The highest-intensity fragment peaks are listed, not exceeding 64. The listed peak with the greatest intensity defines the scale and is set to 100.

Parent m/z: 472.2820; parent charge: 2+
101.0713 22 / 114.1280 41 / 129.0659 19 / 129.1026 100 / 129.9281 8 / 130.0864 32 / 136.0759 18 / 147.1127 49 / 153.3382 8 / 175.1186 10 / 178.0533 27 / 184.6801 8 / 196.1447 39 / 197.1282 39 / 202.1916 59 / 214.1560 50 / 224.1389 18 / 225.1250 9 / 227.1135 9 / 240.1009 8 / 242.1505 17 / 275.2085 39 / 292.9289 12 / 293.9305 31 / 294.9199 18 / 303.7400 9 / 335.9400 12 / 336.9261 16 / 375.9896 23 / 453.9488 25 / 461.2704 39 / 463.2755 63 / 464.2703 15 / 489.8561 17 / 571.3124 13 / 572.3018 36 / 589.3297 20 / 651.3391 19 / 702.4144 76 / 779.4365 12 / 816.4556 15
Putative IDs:
1. QILQGEKK, probability 99%
Modifications: none; Mass error: -0.4 ppm; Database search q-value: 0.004; Organism: Homo sapiens; Order taken from the database: Q1-I2, G5-E6
Peaks accounted for: a1 at 101.0713, y1-H2O at 129.1026, y1-NH3 at 130.0864, y1 at 147.1127, a2 at 214.1560, b2-H2O at 224.1389, b2-NH3 at 225.1250, b2 at 242.1505, y2 at 275.2085, y4 at 461.2704, precursor-H2O²⁺ at 463.2755, y5-H2O at 571.3124, y5-NH3 at 572.3018, y5 at 589.3297, b6-H2O at 651.3391, y6 at 702.4144, b7-H2O at 779.4365

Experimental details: Digestion of the proteins employed trypsin. Acquired on Q Exactive with HCD.